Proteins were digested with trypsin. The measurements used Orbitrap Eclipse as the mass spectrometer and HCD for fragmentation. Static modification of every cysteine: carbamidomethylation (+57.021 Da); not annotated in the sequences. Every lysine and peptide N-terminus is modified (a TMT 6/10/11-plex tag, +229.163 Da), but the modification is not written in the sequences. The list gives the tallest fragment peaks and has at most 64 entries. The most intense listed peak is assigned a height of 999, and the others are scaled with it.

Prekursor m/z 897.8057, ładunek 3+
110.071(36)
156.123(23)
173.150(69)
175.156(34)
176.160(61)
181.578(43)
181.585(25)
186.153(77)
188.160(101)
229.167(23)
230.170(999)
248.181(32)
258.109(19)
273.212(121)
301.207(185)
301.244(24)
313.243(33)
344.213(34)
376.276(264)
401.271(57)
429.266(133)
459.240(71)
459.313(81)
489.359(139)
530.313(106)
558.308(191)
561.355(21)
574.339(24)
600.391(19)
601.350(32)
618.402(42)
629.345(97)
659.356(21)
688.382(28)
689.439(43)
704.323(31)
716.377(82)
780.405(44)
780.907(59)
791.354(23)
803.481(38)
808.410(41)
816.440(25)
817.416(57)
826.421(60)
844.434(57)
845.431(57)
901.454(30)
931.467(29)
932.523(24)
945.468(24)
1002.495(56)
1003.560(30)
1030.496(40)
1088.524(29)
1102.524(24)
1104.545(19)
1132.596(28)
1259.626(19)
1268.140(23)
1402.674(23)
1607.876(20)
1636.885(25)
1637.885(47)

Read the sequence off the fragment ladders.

The precursor has m/z 897.8057 and charge 3+, which gives a neutral mass of 2690.395 Da.

y ions in order from the C-terminus, measured from water plus a proton (19.018):
y1 376.276: +357.258 = K(+229.16)
y2 489.359: +113.083 = L/I
y3 618.402: +129.043 = E
y4 689.439: +71.037 = A
y5 803.481: +114.042 = N
y6 932.523: +129.042 = E
y7 1003.560: +71.037 = A
y8 1132.596: +129.036 = E
Mass difference, last y ion to MH+: 1558.81 = a stretch of undetermined residues

The b series goes from the N-terminus, and its starting value is a proton (1.007):
b1 301.207: +300.200 = A with the terminal +229.16
b2 429.266: +128.059 = Q
b3 558.308: +129.042 = E
b4 629.345: +71.037 = A
b5 716.377: +87.032 = S
b6 844.434: +128.057 = Q
b7 901.454: +57.020 = G
b8 1030.496: +129.042 = E

The complement of y 1132.596 lies 529.32 from b 1030.496: a stretch of undetermined residues

Sequence with mass gaps: AQEASQGE{529.32}EAENAELK. Read L as L or I.

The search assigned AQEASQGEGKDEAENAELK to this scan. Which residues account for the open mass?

GK[+229.1629]D weighs 529.306, for the gap of 529.32.
Peptide mass: 2690.397 Da (calculated).

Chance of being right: 99%
Assigned peaks: 230.170 -> intact tag | 258.109 -> int. QE | 273.212 -> a1+ | 301.207 -> b1+ | 376.276 -> y1+ | 401.271 -> a2+ | 429.266 -> b2+ | 489.359 -> y2+ | 530.313 -> a3+ | 558.308 -> b3+ | 600.391 -> y3-H2O+ | 601.350 -> a4+ | 618.402 -> y3+ | 629.345 -> b4+ | 659.356 -> int. EGKD | 688.382 -> a5+ | 689.439 -> y4+ | 716.377 -> b5+ | 780.405 -> b11++ | 780.907 -> b11++ isotope | 803.481 -> y5+ | 816.440 -> a6+ | 826.421 -> b6-H2O+ | 844.434 -> b6+ | 845.431 -> b6+ isotope | 901.454 -> b7+ | 932.523 -> y6+ | 1003.560 -> y7+ | 1030.496 -> b8+ | 1132.596 -> y8+